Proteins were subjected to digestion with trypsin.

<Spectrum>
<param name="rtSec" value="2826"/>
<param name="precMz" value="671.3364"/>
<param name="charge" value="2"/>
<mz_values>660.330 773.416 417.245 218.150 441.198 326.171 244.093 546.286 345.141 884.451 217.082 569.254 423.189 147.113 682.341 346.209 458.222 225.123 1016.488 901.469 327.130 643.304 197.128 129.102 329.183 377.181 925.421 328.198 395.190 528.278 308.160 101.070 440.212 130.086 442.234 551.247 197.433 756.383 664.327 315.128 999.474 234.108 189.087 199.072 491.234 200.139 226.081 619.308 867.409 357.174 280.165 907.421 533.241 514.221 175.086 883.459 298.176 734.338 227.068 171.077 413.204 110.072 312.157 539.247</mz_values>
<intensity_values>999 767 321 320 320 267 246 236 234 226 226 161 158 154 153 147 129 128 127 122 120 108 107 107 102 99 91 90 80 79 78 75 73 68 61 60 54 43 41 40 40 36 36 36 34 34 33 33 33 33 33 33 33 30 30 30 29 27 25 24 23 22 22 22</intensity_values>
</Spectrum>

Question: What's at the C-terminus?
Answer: That is lysine (K).

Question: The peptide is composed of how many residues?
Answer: Length: 12 residues.

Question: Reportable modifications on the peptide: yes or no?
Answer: Yes; cyclisation to pyroglutamate on the N-terminus.

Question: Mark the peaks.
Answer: {"y1 +K": 147.11, "y2 +A": 218.15, "y3 +Q": 346.21, "y4 +A": 417.25, "y5 +E": 546.29, "y6 +N": 660.33, "y7 +L": 773.42, "y8 +Q": 901.47, "y9 +D": 1016.49, "b2 +(-17.03)-QL": 225.12, "b3 +T": 326.17, "b4 +D": 441.20, "b5 +Q": 569.25, "b6 +L": 682.34, "b8 +NE": 925.42, "y1-H2O": 129.10, "y1-NH3": 130.09, "y2-H2O": 200.14, "y3-H2O": 328.20, "y3-NH3": 329.18, "y5-H2O": 528.28, "y6-NH3": 643.30, "y7-NH3": 756.38, "y8-H2O": 883.46, "y8-NH3": 884.45, "y8-H2O++": 442.23, "y9-NH3": 999.47, "b3-H2O": 308.16, "b4-H2O": 423.19, "b5-H2O": 551.25, "b6-H2O": 664.33, "b8-H2O": 907.42, "a2": 197.13, "a3": 298.18, "a4": 413.20, "internal TD-CO": 189.09, "internal TD-H2O": 199.07, "internal TD": 217.08, "internal DQ": 244.09, "internal NEA": 315.13, "internal TDQ-H2O": 327.13, "internal TDQ": 345.14, "internal DQL": 357.17, "internal LTDQ": 458.22, "immonium Q": 101.07}

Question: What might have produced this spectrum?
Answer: (-17.03)-QLTDQLNEAQAK
Est. probability: 99%

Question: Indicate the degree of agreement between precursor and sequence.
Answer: The theoretical m/z is 671.3359, which gives an error of +0.8 ppm.

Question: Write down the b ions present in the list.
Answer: b2, b3, b4, b5, b6 and b8.

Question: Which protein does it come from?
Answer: C-CAP/cofactor C-like domain-containing protein (SMACR_03695, A0A8S9A1S2), residues 83 to 94.

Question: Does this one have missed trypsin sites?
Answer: No missed sites.